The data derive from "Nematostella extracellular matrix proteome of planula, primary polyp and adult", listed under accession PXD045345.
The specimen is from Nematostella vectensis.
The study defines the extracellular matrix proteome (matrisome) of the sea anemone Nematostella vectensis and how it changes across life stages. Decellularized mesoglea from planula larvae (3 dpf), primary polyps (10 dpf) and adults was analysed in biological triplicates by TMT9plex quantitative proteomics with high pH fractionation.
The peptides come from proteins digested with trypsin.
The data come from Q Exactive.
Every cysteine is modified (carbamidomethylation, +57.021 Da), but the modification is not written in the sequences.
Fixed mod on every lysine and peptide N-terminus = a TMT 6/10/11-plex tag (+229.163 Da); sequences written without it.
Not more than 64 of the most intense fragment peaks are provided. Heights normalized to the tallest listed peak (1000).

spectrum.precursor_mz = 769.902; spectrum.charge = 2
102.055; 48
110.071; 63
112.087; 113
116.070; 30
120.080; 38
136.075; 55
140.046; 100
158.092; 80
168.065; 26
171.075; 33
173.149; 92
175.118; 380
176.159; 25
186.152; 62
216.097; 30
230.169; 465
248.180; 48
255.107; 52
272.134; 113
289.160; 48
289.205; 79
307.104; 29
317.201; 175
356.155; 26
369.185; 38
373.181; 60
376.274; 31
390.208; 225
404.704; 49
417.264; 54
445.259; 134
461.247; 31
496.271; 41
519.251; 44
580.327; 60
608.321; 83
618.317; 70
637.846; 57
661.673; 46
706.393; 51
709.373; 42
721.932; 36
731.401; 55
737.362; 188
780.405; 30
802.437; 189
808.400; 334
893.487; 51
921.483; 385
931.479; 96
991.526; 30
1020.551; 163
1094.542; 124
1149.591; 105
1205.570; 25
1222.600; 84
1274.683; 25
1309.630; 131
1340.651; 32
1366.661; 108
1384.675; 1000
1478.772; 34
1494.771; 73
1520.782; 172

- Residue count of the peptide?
  Residue count: 11.

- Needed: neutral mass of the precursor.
  1537.789 Da. Working: subtract the proton mass 1.00728 from the m/z, then multiply by 2.

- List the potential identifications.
  SQYEALVETNR
Probability: 99%
Other possibilities: -

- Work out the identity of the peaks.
  102.055 E immonium | 112.087 R-NH3 immonium | 136.075 Y immonium | 158.092 y1-NH3 | 175.118 y1 | 216.097 int(TN) | 230.169 cleaved tag | 272.134 y2-NH3 | 289.160 y2 | 289.205 a1 | 317.201 b1 | 373.181 y3-NH3 | 390.208 y3 | 417.264 a2 | 445.259 b2 | 519.251 y4 | 580.327 a3 | 608.321 b3 | 618.317 y5 | 709.373 a4 | 731.401 y6 | 737.362 b4 | 780.405 a5 | 802.437 y7 | 808.400 b5 | 893.487 a6 | 921.483 b6 | 931.479 y8 | 1020.551 b7 | 1094.542 y9 | 1149.591 b8 | 1205.570 y10-NH3 | 1222.600 y10